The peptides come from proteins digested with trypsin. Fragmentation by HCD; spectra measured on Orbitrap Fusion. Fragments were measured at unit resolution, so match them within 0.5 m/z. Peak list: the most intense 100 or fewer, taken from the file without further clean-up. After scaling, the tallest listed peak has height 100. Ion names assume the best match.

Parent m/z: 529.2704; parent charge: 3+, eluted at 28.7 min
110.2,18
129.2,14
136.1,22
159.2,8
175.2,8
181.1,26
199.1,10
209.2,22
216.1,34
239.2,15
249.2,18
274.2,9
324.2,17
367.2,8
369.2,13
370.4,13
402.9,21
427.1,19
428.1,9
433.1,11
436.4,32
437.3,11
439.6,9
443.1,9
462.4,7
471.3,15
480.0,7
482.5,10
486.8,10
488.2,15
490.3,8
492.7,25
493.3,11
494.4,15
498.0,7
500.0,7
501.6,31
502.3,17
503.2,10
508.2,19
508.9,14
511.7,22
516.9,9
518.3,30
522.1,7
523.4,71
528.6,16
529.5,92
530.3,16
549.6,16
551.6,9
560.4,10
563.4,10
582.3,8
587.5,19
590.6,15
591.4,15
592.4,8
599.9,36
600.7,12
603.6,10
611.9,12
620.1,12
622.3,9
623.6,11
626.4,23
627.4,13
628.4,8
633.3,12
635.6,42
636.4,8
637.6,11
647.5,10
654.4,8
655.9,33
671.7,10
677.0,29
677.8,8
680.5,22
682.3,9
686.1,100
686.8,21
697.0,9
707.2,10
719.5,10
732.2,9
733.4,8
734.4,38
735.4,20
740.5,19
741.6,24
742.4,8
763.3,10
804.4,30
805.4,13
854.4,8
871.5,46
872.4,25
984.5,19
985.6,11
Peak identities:
y1 +R: 175.2
y4 +SQQ: 518.3
y5 +D: 633.3
y6 +T: 734.4
y7 +H: 871.5
y7++: 436.4
y8 +L: 984.5
y9++ +L: 549.6
y10++ +T: 599.9
y11++ +A: 635.6
y12++ +T: 686.1
b2 +SQ: 216.1
b3++ +T: 159.2
y7-NH3: 854.4
b2-NH3: 199.1
precursor-H2O+++: 523.4
immonium H: 110.2
y6 M+1: 735.4
y7 M+1: 872.4
y8 M+1: 985.6
Sequence: SQTATLLHTDSQQR - 0.99
Molecular formula: C64H108N22O25 | Theoretical neutral mass: 1584.7856 Da | Mass error: +2.4 ppm | Matched intensity: 33% | Bonds covered: 10 of 13 | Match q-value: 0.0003 | Precursor neutral mass: 1584.789 Da